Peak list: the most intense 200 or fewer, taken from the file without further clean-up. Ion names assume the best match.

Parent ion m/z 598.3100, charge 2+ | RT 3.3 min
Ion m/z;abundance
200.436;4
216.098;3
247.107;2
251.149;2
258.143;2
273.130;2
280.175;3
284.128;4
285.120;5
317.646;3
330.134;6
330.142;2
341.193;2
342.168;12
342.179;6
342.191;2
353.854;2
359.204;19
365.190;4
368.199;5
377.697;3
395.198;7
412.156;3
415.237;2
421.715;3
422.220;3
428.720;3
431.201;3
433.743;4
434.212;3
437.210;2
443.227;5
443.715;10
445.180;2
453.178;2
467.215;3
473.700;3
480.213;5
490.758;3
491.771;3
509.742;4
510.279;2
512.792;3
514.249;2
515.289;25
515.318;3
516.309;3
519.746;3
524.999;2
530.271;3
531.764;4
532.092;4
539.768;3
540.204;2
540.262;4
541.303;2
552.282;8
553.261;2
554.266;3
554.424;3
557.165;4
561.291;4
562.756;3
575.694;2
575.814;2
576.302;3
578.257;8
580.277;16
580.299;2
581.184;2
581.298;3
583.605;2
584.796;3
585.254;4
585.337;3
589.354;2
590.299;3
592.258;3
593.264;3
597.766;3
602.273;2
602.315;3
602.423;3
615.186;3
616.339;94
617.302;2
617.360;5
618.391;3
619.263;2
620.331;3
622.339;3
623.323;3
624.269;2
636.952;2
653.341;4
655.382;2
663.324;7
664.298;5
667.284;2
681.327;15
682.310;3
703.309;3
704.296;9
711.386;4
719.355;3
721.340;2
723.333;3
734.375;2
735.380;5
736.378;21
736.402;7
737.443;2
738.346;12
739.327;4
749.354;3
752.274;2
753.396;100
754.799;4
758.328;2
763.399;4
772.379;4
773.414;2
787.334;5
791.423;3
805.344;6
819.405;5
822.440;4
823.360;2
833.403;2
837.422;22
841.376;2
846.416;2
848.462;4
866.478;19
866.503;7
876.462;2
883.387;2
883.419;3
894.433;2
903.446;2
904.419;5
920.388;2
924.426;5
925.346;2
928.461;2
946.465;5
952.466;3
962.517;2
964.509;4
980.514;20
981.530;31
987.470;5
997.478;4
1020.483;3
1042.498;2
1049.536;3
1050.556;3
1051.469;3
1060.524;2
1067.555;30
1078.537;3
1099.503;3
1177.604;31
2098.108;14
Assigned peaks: y3 = 359.204, y5 = 515.289, y6 = 616.339, y7 = 753.396, y8 = 866.478, y8^2+ = 433.743, y9 = 980.514, y9^2+ = 490.758, y10 = 1067.555, b2 = 216.098, b3 = 330.142, b4 = 443.227, b5 = 580.277, b6 = 681.327, b7 = 738.346, b8 = 837.422, y3-H2O = 341.193, y3-NH3 = 342.179, y7-H2O = 735.380, y7-NH3 = 736.378, y7-H2O^2+ = 368.199, y8-H2O = 848.462, y9-H2O = 962.517, y10-H2O = 1049.536, b6-H2O = 663.324, b6-NH3 = 664.298, b8-H2O = 819.405, a5 = 552.282, internal LH = 251.149, internal TGV = 258.143, internal NLH = 365.190, internal HTGV = 395.198
Match: (cam)-ASNLHTGVPSR
Confidence: fairly confident
Modifications: carbamidomethylation on the N-terminus | Formula: C49H82N18O17 | Calculated mass: 1194.6105 Da | Error: -4.3 ppm | Intensity explained: 49% | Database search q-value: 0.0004 | Species: Mus musculus | Precursor neutral mass: 1194.605 Da | Order taken from the database: P9-R11

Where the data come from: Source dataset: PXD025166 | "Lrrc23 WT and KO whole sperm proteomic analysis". The biological material was derived from Mus musculus. Recorded for this sample: material: sperm; genotype: Lrrc23 knockout; extract: urea lysate, trypsin digest. Protein digestion was performed with trypsin. MS used: timsTOF Pro.